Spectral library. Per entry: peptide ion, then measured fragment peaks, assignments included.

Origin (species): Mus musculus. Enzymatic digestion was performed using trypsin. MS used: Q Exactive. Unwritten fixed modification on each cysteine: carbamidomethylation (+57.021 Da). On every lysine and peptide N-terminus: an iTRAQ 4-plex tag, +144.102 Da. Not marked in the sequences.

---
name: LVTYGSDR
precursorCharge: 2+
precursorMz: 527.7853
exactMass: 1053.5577
ms2:
  110.07: 8.9
  112.09: 8.5  # imm(R-NH3)
  120.08: 2.8
  130.07: 3.9
  130.10: 3.0
  136.08: 15.2  # imm(Y)
  144.11: 2.9
  145.11: 53.0  # cleaved tag
  145.11: 6.4
  157.11: 4.1  # y1-H2O
  158.09: 29.3  # y1-NH3
  159.09: 14.6
  172.11: 3.6
  174.13: 18.3
  175.12: 100.0  # y1
  185.16: 2.9
  202.13: 31.0
  207.14: 3.1
  213.16: 4.0
  215.11: 9.1
  221.09: 5.3  # internal-YG
  230.20: 21.7  # a1
  232.14: 4.6
  237.12: 7.7  # internal-TY-CO
  255.11: 4.0
  258.12: 4.1
  258.19: 43.1  # b1
  259.10: 3.1
  265.12: 3.9  # internal-TY
  272.14: 10.8  # y2-H2O
  273.12: 10.3  # y2-NH3
  289.16: 3.4
  291.21: 21.8
  292.13: 5.9
  296.20: 3.0
  300.64: 14.9
  308.12: 2.9  # internal-YGS
  314.21: 4.8
  322.14: 3.1  # internal-TYG
  329.16: 10.6
  329.27: 4.6  # a2
  337.20: 22.0
  346.18: 11.7
  348.24: 4.4
  357.26: 10.3  # b2
  360.15: 6.3  # y3-NH3
  364.21: 2.8
  365.19: 31.9
  370.22: 2.8
  372.16: 6.0
  377.18: 3.9  # y3
  399.16: 7.5
  404.30: 4.9
  408.24: 12.6
  414.29: 4.1
  416.19: 14.0  # y4-H2O
  417.17: 15.4  # y4-NH3
  423.15: 4.4  # internal-YGSD
  424.23: 4.2
  433.21: 31.6
  434.20: 16.4  # y4
  436.23: 44.7
  440.30: 18.2  # b3-H2O
  445.29: 8.3
  454.28: 7.3
  458.31: 8.2  # b3
  511.30: 4.0
  562.27: 3.4
  568.32: 3.4
  578.32: 3.4
  580.24: 12.2  # y5-NH3
  585.24: 4.5
  593.38: 3.5
  594.32: 9.1
  597.26: 27.9  # y5
  601.28: 2.8
  602.27: 6.6
  602.40: 4.8
  603.36: 2.9  # b4-H2O
  619.29: 41.8
  622.31: 5.5
  654.28: 6.0
  678.40: 4.3  # b5
  680.30: 4.5  # y6-H2O
  681.29: 8.3  # y6-NH3
  690.33: 40.2
  698.31: 68.5  # y6
  709.34: 2.9
  753.35: 3.8
  779.37: 5.9  # y7-H2O
  780.36: 3.4  # y7-NH3
  797.38: 88.4  # y7
  822.41: 3.0
  823.40: 3.0
  853.40: 27.2
  866.44: 6.6
  892.45: 7.4
  893.40: 3.9
  909.43: 11.6
  910.45: 96.9
Estimated probability: 0.99

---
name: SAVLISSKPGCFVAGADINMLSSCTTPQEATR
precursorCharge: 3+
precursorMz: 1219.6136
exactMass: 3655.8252
ms2:
  133.04: 2.2  # imm(C(cam))
  138.05: 2.4
  145.11: 14.4  # cleaved tag
  175.12: 15.5  # y1
  201.12: 3.1  # internal-IS
  204.15: 4.7  # a1
  218.10: 3.1  # internal-NM-CO
  226.12: 7.3  # internal-PQ
  228.13: 2.5  # internal-IN
  228.18: 10.7
  232.14: 14.8  # b1
  246.09: 4.1  # internal-NM
  258.14: 2.3
  259.14: 2.2  # y2-NH3
  275.18: 6.5  # a2
  276.17: 5.9  # y2
  291.21: 5.4
  301.20: 4.5
  303.18: 41.1  # b2
  315.11: 9.7  # internal-PGC
  343.16: 3.3  # internal-DIN
  347.20: 11.3  # y3
  355.16: 8.4  # internal-PQE
  359.17: 2.5  # internal-INM
  360.24: 3.2  # internal-SK
  374.25: 34.6  # a3
  388.23: 3.1
  401.26: 3.2
  402.25: 100.0  # b3
  404.30: 2.6
  426.20: 5.8  # internal-PQEA
  429.26: 4.7  # internal-SSK-H2O
  430.17: 3.0
  434.18: 4.8
  443.16: 3.7
  447.27: 6.9  # internal-SSK
  462.18: 6.1  # internal-PGCF
  476.25: 4.4  # y4
  487.34: 5.6  # a4
  509.24: 2.8
  515.33: 69.6  # b4
  524.35: 2.6
  528.84: 2.6  # b8-H2O 2+
  532.36: 4.5
  537.84: 7.2  # b8 2+
  542.34: 4.1
  560.35: 3.6  # internal-ISSK
  561.25: 4.0  # internal-PGCFV
  614.88: 2.9  # b10 2+
  628.41: 15.6  # b5
  632.28: 4.7  # internal-PGCFVA
  649.39: 3.7
  650.26: 3.7
  655.43: 4.2
  673.44: 5.5
  680.90: 4.3
  684.33: 7.5  # y6-NH3
  694.89: 5.4  # b11 2+
  697.44: 4.2  # b6-H2O
  701.36: 35.2  # y6
  715.45: 5.4  # b6
  723.42: 3.2
  754.43: 5.7
  754.93: 6.2
  758.38: 3.9
  761.38: 2.3
  766.46: 2.3
  767.92: 2.3
  768.43: 10.5  # b12 2+
  784.47: 3.5  # b7-H2O
  802.41: 8.7  # y7
  808.96: 2.3  # b13-H2O 2+
  817.96: 3.6  # b13 2+
  875.38: 6.9
  880.45: 5.0
  881.99: 2.5  # b15 2+
  903.45: 9.8  # y8
  908.44: 6.2
  912.57: 2.2
  975.02: 6.2  # b17 2+
  987.54: 2.8
  993.53: 2.7
  1008.51: 2.2
  1021.52: 4.2
  1056.66: 9.7  # b8-H2O
  1063.48: 8.3  # y9
  1074.68: 11.1  # b8
  1106.62: 2.4
  1134.60: 2.3
  1147.57: 2.2
  1150.51: 12.4  # y10
  1193.53: 4.3
  1233.67: 2.9
  1237.55: 26.1  # y11
  1321.63: 3.3
  1350.63: 9.9  # y12
  1481.68: 4.3  # y13
  1595.71: 5.9  # y14
  1597.71: 3.0
  1709.81: 2.9
Estimated probability: 0.99